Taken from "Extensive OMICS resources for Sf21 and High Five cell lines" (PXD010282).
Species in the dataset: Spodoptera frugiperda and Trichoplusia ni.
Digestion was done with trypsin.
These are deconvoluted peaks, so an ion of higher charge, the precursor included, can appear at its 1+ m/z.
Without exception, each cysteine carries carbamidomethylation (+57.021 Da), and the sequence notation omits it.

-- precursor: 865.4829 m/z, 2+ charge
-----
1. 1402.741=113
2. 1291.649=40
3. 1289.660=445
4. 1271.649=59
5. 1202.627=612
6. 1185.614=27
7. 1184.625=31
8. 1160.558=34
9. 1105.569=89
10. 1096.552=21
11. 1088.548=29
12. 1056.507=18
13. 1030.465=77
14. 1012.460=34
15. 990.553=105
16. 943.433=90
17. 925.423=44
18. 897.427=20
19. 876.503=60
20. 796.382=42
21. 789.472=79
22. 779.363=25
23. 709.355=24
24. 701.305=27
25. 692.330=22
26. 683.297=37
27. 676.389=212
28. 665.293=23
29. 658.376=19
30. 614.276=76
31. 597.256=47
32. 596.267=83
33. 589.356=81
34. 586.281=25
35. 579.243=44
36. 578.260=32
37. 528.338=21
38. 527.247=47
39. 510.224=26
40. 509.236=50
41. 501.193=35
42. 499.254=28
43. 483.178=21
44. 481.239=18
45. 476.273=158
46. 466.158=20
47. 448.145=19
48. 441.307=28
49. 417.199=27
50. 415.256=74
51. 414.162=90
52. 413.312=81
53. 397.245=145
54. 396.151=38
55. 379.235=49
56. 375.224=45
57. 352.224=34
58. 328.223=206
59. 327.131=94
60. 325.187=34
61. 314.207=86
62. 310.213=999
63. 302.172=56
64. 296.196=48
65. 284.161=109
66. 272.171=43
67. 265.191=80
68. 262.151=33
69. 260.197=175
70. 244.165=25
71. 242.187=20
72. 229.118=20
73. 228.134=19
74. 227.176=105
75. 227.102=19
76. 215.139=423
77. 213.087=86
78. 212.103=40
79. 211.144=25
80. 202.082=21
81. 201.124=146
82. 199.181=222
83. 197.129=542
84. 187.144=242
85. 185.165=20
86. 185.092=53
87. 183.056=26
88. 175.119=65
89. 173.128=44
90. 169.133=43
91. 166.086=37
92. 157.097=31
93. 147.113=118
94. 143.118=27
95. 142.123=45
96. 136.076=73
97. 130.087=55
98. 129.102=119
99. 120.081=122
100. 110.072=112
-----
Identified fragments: 129.102 y1-H2O | 130.087 y1-NH3 | 147.113 y1 | 157.097 internal-SP-CO | 173.128 internal-IS-CO | 185.092 internal-SP | 187.144 a2 | 197.129 b2-H2O | 199.181 internal-LI-CO | 201.124 internal-IS | 202.082 internal-NS | 213.087 internal-PD | 215.139 b2 | 227.176 internal-LI | 229.118 internal-DL | 242.187 y2-H2O | 260.197 y2 | 284.161 internal-SIT-H2O | 296.196 internal-LIS-H2O | 302.172 internal-SIT | 310.213 b3-H2O | 314.207 internal-LIS | 327.131 internal-PDN | 328.223 b3 | 375.224 y3 | 413.312 a4 | 414.162 internal-SPDN | 415.256 internal-TLIS | 417.199 internal-SITD | 441.307 b4 | 476.273 y4 | 527.247 internal-PDNSL | 528.338 b5 | 589.356 y5 | 614.276 internal-PDNSLS | 658.376 y6-H2O | 676.389 y6 | 789.472 y7 | 876.503 y8 | 990.553 y9 | 1088.548 y10-NH3 | 1105.569 y10 | 1184.625 y11-H2O | 1202.627 y11 | 1271.649 y12-H2O | 1289.660 y12 | 1402.741 y13
Sequence: ITLISPDNSLSITDLK 99%
PTMs: none
Chemical formula: C76H132N18O27
Precursor mass error: +0.2 ppm
Bonds covered: 14 of 15
Residues the ladder does not order: I1-T2